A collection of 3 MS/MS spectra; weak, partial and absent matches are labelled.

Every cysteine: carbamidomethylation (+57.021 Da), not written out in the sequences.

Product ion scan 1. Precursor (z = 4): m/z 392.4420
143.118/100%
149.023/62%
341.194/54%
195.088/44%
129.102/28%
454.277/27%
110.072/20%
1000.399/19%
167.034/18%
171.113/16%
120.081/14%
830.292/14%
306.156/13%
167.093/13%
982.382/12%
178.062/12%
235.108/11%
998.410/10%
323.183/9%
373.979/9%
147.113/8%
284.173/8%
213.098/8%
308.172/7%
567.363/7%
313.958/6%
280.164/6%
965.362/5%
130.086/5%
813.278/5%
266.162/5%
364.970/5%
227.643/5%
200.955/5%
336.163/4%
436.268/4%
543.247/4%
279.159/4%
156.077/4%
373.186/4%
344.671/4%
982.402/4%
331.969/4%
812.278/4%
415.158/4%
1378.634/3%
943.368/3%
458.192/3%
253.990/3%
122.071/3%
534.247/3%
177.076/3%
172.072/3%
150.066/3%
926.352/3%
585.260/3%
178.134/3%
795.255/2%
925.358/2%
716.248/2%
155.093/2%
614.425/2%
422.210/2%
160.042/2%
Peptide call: none found

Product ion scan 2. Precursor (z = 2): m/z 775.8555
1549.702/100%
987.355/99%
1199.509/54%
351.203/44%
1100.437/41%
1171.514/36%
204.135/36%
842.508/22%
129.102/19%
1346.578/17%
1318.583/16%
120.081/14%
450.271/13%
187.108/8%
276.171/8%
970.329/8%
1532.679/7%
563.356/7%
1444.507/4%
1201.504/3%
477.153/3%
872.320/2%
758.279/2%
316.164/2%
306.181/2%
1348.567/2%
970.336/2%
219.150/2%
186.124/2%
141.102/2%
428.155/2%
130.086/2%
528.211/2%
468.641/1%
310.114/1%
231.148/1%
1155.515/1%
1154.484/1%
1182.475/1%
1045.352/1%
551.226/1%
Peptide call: no confident match

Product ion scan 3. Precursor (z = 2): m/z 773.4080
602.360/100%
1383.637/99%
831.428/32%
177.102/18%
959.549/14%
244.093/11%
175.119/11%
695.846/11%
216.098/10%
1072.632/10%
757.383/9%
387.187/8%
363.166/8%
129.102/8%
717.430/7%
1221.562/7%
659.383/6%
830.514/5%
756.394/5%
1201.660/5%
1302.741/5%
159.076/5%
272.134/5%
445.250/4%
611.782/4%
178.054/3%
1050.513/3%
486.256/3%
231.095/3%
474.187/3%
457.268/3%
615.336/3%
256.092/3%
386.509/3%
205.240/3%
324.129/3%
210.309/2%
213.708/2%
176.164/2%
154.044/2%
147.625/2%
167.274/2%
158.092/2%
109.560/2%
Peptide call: unassigned

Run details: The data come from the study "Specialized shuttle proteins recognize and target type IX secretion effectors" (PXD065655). Organism of origin: Flavobacterium johnsoniae. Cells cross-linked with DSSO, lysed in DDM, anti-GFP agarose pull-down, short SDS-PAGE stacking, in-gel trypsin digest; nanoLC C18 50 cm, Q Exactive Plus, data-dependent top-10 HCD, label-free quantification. Conditions of this sample: strain: CJ1827 (streptomycin-resistant derivative of ATCC 17061); material: cell lysate; medium: Casitone Yeast Extract (CYE); extract: anti-GFP co-immunoprecipitation after DSSO cross-linking. The proteins underwent trypsin digestion. Analysis was carried out on Q Exactive Plus. Processing: isotope clusters collapsed and converted to charge 1; other peaks left as measured.